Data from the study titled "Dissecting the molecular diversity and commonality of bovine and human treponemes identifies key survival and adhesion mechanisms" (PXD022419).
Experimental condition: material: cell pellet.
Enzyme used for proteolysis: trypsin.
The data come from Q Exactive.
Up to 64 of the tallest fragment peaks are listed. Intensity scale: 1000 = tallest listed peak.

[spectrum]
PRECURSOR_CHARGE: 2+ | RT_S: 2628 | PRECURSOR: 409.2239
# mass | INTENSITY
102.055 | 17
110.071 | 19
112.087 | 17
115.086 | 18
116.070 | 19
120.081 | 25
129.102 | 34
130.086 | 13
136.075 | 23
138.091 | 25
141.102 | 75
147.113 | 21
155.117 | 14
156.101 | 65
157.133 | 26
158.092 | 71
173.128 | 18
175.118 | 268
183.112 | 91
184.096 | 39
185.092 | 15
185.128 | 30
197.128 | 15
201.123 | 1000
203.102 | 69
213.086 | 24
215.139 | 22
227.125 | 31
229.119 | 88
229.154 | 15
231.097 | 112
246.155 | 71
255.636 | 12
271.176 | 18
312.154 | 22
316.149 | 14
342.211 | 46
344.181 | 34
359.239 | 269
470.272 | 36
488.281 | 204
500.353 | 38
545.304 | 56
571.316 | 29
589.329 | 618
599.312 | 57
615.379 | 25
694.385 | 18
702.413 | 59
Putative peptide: DLTELAR
How sure: leaning, 80%
Other contenders: DLTEIAR [doubtful, 15%]
Observed mass: 816.433 Da
Marked peaks (first sequence): 201.12: a2 | 589.33: y5 | 359.24: y3 | 175.12: y1 | 488.28: y4 | 231.10: TE internal | 229.12: b2 | 158.09: y1-NH3 | 246.16: y2 | 203.10: TE-CO internal | 702.41: y6 | 342.21: y3-NH3 | 470.27: y4-H2O | 344.18: LTE internal | 185.13: LA internal | 571.32: y5-H2O | 157.13: LA-CO internal | 213.09: TE-H2O internal | 215.14: LT internal | 312.15: b3-H2O | 112.09: immonium R-NH3 | 102.06: immonium E | 197.13: LT-H2O internal